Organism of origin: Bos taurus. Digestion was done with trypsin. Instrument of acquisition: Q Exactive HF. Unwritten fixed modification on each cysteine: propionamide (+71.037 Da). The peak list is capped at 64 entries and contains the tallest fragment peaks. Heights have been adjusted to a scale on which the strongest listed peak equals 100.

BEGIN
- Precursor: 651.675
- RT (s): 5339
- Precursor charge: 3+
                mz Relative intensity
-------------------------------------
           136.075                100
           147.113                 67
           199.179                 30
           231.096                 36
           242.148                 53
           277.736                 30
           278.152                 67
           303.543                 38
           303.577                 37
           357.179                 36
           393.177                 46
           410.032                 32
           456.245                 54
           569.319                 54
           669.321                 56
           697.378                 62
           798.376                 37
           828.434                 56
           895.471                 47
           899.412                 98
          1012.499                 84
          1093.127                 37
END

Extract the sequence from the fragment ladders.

The precursor at m/z 651.675, charge 3+, has a neutral mass of 1952.003 Da.

y fragments, read from the C-terminus, starting with one water and one proton (19.018):
y1 147.113: +128.095 = K
y2 278.152: +131.039 = M
y3 393.177: +115.025 = D
y5 669.321: +276.144 = a mass that would fit L/I + Y
y6 798.376: +129.055 = E
y7 899.412: +101.036 = T
y8 1012.499: +113.087 = L/I
Intact peptide (MH+) less the final y ion: 940.51 = an unresolved gap

Stepping through the b ions from the N-terminus, beginning from a proton (1.007):
b2 242.148: +241.141 = a mass that would fit L/I + Q
b3 357.179: +115.031 = D
b4 456.245: +99.066 = V
b5 569.319: +113.074 = L/I
b6 697.378: +128.059 = Q
b7 828.434: +131.056 = M

Between the cleavages of b 828.434 and y 1012.499, by the precursor mass: 113.08 = L/I

These steps get as far as [241.141 Da]DVLQMLLTE[276.144 Da]DMK, leaving the gaps open. Read L as L or I.

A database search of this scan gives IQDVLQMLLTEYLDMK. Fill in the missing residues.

241.141 Da is IQ, whose residues add up to 241.143.
276.144 Da is YL, whose residues add up to 276.147.
Peptide mass: 1952.000 Da (calculated).

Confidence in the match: 99%
Fragment annotation: {"147.113": "y(1) +K", "278.152": "y(2) +M", "393.177": "y(3) +D", "669.321": "y(5) +YL", "798.376": "y(6) +E", "899.412": "y(7) +T", "1012.499": "y(8) +L", "242.148": "b(2) +IQ", "357.179": "b(3) +D", "456.245": "b(4) +V", "569.319": "b(5) +L", "697.378": "b(6) +Q", "828.434": "b(7) +M", "231.096": "TE internal", "136.075": "Imm-Y"}